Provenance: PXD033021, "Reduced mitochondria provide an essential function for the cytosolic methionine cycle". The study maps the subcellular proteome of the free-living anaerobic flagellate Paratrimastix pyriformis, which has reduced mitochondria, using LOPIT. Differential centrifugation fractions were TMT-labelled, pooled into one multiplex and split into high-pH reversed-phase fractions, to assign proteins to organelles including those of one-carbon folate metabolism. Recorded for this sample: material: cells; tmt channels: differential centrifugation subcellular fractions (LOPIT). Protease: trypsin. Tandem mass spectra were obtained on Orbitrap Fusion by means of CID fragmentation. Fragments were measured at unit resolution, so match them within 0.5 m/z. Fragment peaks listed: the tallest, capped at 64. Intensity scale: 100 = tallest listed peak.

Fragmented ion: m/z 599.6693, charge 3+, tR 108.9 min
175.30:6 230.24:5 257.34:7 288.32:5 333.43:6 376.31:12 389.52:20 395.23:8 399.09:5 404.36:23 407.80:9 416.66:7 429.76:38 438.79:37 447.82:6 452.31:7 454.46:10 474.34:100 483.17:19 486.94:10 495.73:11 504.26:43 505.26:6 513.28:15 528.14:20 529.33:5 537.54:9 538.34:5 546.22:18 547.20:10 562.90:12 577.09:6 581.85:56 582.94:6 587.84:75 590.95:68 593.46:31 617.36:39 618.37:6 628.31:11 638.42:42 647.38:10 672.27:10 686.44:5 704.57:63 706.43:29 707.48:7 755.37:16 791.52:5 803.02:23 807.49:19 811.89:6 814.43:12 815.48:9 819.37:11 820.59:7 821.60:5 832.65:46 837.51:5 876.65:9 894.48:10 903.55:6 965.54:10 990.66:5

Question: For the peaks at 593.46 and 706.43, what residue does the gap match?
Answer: gap=112.97; residue=leucine or isoleucine (L/I); residue mass=113.08

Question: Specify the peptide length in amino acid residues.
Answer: It contains 14 residues.

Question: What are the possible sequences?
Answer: [TMT6plex]-VYTITSAQSLDTLR
Conf.: firm

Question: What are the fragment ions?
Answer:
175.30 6 y1
230.24 5 ?
257.34 7 ?
288.32 5 y2
333.43 6 ?
376.31 12 ?
389.52 20 y3
395.23 8 ?
399.09 5 ?
404.36 23 ?
407.80 9 y7-H2O++
416.66 7 y7++
429.76 38 ?
438.79 37 ?
447.82 6 ?
452.31 7 y8++
454.46 10 ?
474.34 100 b7-H2O++ or b2-H2O
483.17 19 b7++
486.94 10 y9-H2O++
495.73 11 y9++
504.26 43 y4
505.26 6 y4 isotope
513.28 15 ?
528.14 20 ?
529.33 5 ?
537.54 9 y10-H2O++
538.34 5 ?
546.22 18 y10++
547.20 10 ?
562.90 12 ?
577.09 6 ?
581.85 56 b9-H2O++
582.94 6 ?
587.84 75 ?
590.95 68 b9++
593.46 31 b3
617.36 39 y5
618.37 6 y5 isotope
628.31 11 ?
638.42 42 b10-H2O++
647.38 10 b10++
672.27 10 ?
686.44 5 y6-H2O
704.57 63 y6
706.43 29 b4
707.48 7 b4 isotope
755.37 16 b12++
791.52 5 ?
803.02 23 b13-H2O++
807.49 19 b5
811.89 6 ?
814.43 12 ?
815.48 9 ?
819.37 11 ?
820.59 7 ?
821.60 5 ?
832.65 46 y7
837.51 5 ?
876.65 9 b6-H2O
894.48 10 b6
903.55 6 y8
965.54 10 b7
990.66 5 y9